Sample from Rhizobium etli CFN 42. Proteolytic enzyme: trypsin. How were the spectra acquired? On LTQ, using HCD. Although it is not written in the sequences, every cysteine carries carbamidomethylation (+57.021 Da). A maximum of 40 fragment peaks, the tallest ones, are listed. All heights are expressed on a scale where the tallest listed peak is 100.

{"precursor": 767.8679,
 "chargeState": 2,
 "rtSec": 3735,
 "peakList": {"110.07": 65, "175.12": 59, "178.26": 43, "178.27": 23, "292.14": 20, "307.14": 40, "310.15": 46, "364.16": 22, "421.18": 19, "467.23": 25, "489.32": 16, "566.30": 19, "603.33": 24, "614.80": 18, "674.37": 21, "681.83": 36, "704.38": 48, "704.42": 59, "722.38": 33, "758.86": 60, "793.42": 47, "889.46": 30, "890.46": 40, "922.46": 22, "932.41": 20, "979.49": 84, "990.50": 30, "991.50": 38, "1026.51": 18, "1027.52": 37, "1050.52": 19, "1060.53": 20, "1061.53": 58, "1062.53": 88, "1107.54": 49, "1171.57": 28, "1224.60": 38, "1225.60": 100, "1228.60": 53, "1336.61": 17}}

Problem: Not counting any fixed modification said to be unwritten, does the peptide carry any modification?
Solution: Modifications to report: none.

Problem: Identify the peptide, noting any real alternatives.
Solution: GAAGGNGAGEAGVVYER
Estimated confidence: firm

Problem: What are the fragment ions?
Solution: 175.12 y_1, 467.23 y_3, 566.30 y_4, 722.38 y_6, 793.42 y_7, 922.46 y_8, 979.49 y_9, 1050.52 y_10, 1107.54 y_11, 758.86 parent-H2O++